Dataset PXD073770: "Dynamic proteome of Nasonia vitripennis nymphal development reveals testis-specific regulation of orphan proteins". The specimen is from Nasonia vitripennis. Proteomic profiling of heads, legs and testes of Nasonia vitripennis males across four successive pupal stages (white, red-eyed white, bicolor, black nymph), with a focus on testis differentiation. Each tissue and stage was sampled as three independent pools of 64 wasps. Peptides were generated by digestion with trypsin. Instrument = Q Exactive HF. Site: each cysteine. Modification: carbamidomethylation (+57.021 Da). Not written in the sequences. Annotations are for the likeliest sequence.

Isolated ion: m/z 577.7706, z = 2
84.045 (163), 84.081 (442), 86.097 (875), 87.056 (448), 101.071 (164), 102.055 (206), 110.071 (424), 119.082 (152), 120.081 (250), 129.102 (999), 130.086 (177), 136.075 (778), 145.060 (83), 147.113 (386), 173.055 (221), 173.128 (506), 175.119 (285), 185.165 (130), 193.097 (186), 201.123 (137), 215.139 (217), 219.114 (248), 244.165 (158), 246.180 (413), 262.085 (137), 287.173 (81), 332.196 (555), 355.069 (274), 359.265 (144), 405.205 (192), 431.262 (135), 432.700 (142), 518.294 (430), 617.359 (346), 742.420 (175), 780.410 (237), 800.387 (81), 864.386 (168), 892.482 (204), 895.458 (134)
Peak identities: 147.11: y1 | 405.21: y4 | 518.29: y5 | 617.36: y6 | 780.41: y7 | 895.46: y8 | 173.06: b2 | 864.39: b8 | 129.10: y1-H2O | 130.09: y1-NH3 | 145.06: a2 | 84.08: imm K-NH3 | 86.10: imm L/I | 87.06: imm N | 136.08: imm Y
Rank 1: DGSDYVINGSK (confident, 99%)
Mods: none
Chemical formula: C48H75N13O20
Theoretical neutral mass: 1153.5251 Da
Precursor error: +1.3 ppm
Intensity explained: 52%
Bond coverage: 8 of 10
Protein match: Short/branched chain specific acyl-CoA dehydrogenase, mitochondrial (A0A7M7G5K5)
Protein positions: 178-188